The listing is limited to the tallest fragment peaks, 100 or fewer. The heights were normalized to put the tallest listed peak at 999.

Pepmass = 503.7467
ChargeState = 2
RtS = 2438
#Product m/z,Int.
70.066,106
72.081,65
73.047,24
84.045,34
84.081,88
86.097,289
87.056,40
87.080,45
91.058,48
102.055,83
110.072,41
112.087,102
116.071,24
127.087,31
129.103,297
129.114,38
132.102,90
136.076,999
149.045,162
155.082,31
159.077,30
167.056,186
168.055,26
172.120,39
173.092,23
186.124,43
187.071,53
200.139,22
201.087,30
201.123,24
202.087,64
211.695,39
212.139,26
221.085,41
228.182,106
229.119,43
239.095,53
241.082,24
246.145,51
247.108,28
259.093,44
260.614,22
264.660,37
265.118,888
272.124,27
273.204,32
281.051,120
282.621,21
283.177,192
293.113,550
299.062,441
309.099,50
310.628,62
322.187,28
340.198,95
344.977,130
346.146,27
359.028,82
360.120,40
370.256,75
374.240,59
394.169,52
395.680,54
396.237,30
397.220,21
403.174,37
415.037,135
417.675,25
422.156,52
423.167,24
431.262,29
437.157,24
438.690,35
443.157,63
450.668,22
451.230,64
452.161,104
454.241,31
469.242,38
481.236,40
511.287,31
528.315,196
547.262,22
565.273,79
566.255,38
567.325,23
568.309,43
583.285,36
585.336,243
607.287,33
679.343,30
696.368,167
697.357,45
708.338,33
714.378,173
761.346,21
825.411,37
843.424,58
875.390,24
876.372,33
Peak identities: 132.102 y1 +L | 246.145 y2 +N | 374.240 y3 +K | 431.262 y4 +G | 528.315 y5 +P | 264.660 y5++ | 585.336 y6 +G | 714.378 y7 +E | 843.424 y8 +E | 293.113 b2 +YE | 422.156 b3 +E | 761.346 b7 | 875.390 b8 +N | 229.119 y2-NH3 | 511.287 y5-NH3 | 568.309 y6-NH3 | 696.368 y7-H2O | 697.357 y7-NH3 | 825.411 y8-H2O | 265.118 a2 | 127.087 internal GP-CO | 155.082 internal GP | 159.077 internal EG-CO | 186.124 internal GK | 187.071 internal EG | 241.082 internal EE-H2O | 259.093 internal EE | 283.177 internal PGK | 340.198 internal GPGK | 397.220 internal PGKN | 70.066 imm P | 84.045 imm E-H2O | 84.081 imm K-NH3 | 86.097 imm L/I | 87.056 imm N | 102.055 imm E | 136.076 imm Y
Possible identities:
- YEEGPGKNL (0.99)
PTMs: none | Calculated monoisotopic mass: 1005.4767 Da | Error: +2.1 ppm | From protein: Cytochrome c oxidase subunit 7C, mitochondrial (COX7C, P15954) | Protein positions: 19-27 | Organism: Homo sapiens | Measured neutral mass: 1005.479 Da | Residues the ladder does not order: none

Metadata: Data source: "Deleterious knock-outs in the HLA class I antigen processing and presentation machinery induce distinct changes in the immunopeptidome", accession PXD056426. Material from Homo sapiens was analysed. Recorded for this sample: strain: HAP1; material: cultured cells; extract: HLA class I immunopeptides (W6/32 immunoprecipitation). Measurement was carried out with no protease digestion. Acquisition: HCD on Q Exactive HF.